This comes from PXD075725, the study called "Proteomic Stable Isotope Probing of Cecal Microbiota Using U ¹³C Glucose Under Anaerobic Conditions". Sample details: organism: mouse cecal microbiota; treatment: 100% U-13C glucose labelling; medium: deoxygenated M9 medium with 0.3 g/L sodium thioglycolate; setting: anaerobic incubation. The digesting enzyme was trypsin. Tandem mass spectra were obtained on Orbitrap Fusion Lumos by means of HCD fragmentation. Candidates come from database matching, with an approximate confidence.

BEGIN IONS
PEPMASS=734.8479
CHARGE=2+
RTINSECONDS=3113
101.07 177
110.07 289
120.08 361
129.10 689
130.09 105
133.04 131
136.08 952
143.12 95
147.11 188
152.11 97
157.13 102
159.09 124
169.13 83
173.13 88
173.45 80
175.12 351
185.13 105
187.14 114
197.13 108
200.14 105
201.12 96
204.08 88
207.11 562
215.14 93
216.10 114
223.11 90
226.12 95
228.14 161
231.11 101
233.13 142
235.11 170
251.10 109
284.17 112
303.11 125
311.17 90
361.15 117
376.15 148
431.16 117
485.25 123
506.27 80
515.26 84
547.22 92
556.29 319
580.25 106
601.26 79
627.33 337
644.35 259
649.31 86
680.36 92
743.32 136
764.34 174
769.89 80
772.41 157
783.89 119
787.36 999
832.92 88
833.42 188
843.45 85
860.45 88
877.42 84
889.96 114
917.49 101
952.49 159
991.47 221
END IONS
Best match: SFSGVNIDSFMHK (near certain, 99%)
Share of listed intensity explained: 28% | Bonds covered: 7 of 12 | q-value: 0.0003 | Neutral mass: 1467.681 Da
Annotated peaks: [(147.11, "y1 +K"), (284.17, "y2 +H"), (649.31, "y5 +SFM"), (764.34, "y6 +D"), (877.42, "y7 +I"), (991.47, "y8 +N"), (235.11, "b2 +SF"), (129.10, "y1-H2O"), (130.09, "y1-NH3"), (361.15, "b4-H2O"), (207.11, "a2"), (110.07, "immonium H"), (120.08, "immonium F")]